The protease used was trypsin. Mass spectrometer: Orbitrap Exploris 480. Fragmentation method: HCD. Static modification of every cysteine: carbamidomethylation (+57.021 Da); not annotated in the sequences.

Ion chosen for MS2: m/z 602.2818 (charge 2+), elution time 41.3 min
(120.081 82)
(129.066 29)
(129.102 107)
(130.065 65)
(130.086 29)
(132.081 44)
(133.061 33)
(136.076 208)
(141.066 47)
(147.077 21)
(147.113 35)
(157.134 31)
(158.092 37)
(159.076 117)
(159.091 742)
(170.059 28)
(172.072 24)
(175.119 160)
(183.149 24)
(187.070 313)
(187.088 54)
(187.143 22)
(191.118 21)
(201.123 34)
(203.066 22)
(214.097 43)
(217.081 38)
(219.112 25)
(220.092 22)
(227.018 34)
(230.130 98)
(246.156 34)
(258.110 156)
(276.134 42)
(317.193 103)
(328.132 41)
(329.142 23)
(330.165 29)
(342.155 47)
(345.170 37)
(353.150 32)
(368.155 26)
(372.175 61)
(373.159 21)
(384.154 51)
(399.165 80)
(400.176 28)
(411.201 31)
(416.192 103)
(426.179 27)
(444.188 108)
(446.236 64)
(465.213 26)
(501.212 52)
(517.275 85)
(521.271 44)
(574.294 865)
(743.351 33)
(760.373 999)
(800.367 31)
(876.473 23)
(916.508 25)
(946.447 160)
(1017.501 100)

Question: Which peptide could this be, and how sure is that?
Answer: GEAWWGAEAAR (high)

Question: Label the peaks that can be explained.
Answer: GA internal at 129.066, y1-17 at 158.092, a2 at 159.076, imm W at 159.091, y1 at 175.119, b2 at 187.070, y2 at 246.156, b3 at 258.110, y3 at 317.193, y7-17^2 at 372.175, a4 at 416.192, b4-18 at 426.179, b4 at 444.188, y4 at 446.236, y8-17^2 at 465.213, y5 at 517.275, y6 at 574.294, y7-17 at 743.351, y7 at 760.373, y8 at 946.447